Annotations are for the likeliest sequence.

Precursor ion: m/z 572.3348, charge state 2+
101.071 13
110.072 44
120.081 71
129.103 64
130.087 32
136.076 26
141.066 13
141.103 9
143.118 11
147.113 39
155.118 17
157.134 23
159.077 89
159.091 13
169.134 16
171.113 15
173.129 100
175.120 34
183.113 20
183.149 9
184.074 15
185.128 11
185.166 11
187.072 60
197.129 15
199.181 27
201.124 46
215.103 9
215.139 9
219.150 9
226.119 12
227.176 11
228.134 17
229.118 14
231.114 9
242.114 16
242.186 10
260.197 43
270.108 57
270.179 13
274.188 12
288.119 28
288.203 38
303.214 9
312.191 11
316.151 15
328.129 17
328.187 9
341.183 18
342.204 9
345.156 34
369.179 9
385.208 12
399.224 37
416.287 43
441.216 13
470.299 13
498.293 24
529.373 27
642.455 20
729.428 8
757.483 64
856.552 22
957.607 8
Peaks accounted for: 129.103 [y1-H2O+]; 130.087 [y1-NH3+]; 147.113 [y1+]; 159.077 [a2+]; 187.072 [b2+]; 242.186 [y2-H2O+]; 260.197 [y2+]; 270.108 [b3-H2O+]; 288.119 [b3+]; 316.151 [internal TVD]; 328.187 [internal VDI]; 342.204 [internal DII]; 369.179 [b4-H2O+]; 399.224 [internal DIIG]; 416.287 [y4+]; 470.299 [y9-H2O++]; 529.373 [y5+]; 642.455 [y6+]; 757.483 [y7+]; 856.552 [y8+]; 957.607 [y9+]
Best hit: DATVDIIGVLK, 0.99
Mods: none; Chemical formula: C51H90N12O17; Calculated monoisotopic mass: 1142.6547 Da; Intensity explained: 44%; Cleavages seen: 8 of 10; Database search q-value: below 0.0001; Species: Neurospora crassa; Neutral mass: 1142.655 Da; Order not shown by the fragments: D1-A2, G8-V9

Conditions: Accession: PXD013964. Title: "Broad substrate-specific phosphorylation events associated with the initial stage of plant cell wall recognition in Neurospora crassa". Sample organism: Neurospora crassa. Experimental condition: strain: FGSC 2489; genotype: wild type; medium: Vogel's salts, pre-grown on 2% sucrose; treatment: D-galacturonic acid + L-rhamnose; dose: 1 mM each; time: 2 minute. Digestion of the proteins employed trypsin. Data acquired on Q Exactive.